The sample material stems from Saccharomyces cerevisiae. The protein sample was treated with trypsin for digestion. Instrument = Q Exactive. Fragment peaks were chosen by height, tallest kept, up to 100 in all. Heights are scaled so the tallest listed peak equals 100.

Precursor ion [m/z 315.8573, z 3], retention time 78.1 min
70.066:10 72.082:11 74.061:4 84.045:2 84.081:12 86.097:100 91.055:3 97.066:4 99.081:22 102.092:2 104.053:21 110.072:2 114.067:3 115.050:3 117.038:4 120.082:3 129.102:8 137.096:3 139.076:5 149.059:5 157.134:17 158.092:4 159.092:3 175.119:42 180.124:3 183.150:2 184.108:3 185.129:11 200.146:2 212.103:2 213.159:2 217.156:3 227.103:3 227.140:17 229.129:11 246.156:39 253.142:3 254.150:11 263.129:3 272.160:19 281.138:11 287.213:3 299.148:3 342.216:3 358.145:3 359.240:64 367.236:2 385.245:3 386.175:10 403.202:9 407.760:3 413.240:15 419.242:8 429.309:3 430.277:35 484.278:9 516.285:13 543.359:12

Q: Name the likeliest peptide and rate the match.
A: [Acetyl]-M[Oxidation]VVKAIAR
Reliability: 0.90

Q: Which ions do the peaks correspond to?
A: 72.082 imm V, 84.081 imm K-17, 86.097 imm L/I, 104.053 imm M, 157.134 int. AI-28, 158.092 y1-17, 175.119 y1, 180.124 y3^2, 185.129 int. AI, 229.129 y2-17, 246.156 y2, 342.216 y3-17, 359.240 y3, 430.277 y4, 516.285 b4

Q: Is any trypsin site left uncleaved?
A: The chain stayed uncut after K4, which makes 1.